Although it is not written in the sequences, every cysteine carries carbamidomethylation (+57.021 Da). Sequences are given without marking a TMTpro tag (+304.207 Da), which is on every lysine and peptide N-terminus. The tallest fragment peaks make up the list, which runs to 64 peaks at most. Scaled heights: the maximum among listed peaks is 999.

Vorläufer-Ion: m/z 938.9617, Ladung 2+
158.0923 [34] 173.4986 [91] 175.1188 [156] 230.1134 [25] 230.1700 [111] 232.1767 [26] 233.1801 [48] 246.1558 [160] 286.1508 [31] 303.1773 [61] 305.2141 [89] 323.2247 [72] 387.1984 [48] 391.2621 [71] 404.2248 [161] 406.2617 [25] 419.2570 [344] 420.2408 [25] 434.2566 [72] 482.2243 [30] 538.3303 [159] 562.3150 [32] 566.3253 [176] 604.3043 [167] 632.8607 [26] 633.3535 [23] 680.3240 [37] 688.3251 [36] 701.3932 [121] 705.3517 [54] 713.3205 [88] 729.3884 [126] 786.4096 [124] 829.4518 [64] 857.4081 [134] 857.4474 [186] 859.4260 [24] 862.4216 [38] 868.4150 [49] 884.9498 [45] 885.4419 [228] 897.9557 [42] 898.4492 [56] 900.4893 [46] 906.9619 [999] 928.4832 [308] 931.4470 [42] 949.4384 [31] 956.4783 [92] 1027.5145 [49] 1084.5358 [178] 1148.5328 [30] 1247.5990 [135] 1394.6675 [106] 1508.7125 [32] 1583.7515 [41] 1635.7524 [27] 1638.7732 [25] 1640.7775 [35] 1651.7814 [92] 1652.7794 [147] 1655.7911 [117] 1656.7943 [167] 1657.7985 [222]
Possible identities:
1. NFYGAAPM(ox)TAETQR (prob. 99%)
Modifications: oxidation on M8
Chemical formula: C75[13C]7H126N20[15N]2O26S
Monoisotopic mass: 1875.9110 Da
Mass error: -1.1 ppm
Matched intensity: 66%
Source protein: Long-chain-fatty-acid--CoA ligase ACSBG1 (Acsbg1, Q924N5)
Taxon: Rattus norvegicus
Neutral mass: 1875.909 Da
Annotation:
175.1188: y1
303.1773: y2
404.2248: y3
604.3043: y5
705.3517: y6
949.4384: y8
1148.5328: y11
419.2570: b1
566.3253: b2
729.3884: b3
786.4096: b4
857.4474: b5
928.4832: b6
158.0923: y1-NH3
286.1508: y2-NH3
387.1984: y3-NH3
688.3251: y6-NH3
885.4419: y8-CH4SO
956.4783: y9-CH4SO
1027.5145: y10-CH4SO
1084.5358: y11-CH4SO
1247.5990: y12-CH4SO
1394.6675: y13-CH4SO
391.2621: a1
538.3303: a2
701.3932: a3
829.4518: a5
900.4893: a6
906.9619: precursor-CH4SO++
305.2141: intact tag

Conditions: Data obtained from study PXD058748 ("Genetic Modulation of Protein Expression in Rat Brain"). Derived from Rattus norvegicus. Protease for the digest: trypsin. Peptides were fragmented with HCD and the spectra were recorded on Orbitrap Fusion.